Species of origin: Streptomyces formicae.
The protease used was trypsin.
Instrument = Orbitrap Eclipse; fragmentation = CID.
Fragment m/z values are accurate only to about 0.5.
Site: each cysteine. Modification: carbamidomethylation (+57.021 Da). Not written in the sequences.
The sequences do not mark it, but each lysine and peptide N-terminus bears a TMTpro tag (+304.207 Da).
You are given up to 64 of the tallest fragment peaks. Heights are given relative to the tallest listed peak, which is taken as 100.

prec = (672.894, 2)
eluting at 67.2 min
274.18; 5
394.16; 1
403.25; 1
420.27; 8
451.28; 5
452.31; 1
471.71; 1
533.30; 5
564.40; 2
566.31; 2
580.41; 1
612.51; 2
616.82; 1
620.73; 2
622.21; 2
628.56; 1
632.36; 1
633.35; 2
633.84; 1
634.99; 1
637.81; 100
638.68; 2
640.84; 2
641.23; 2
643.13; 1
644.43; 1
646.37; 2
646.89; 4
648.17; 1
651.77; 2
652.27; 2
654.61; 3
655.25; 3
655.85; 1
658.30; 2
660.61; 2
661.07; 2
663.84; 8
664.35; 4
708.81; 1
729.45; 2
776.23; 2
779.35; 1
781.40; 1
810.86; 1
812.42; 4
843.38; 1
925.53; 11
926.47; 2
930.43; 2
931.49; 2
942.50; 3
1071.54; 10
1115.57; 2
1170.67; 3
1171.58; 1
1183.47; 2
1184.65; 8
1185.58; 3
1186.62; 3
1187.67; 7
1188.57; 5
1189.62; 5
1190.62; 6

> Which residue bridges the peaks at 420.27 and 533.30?
The match is leucine or isoleucine (L/I): gap 113.03, residue mass 113.08.

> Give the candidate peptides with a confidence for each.
DLPVNVEVR
Conf.: 0.99

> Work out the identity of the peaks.
925.53 y8, 1071.54 b7, 420.27 b1, 663.84 p-H2O++, 274.18 y2, 533.30 b2, 812.42 y7, 1170.67 b8, 942.50 b6, 926.47 y8 M+1, 1171.58 b8 M+1

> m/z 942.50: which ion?
m/z 942.50, ion b6, the first 6 residues (DLPVNV), charge 1+.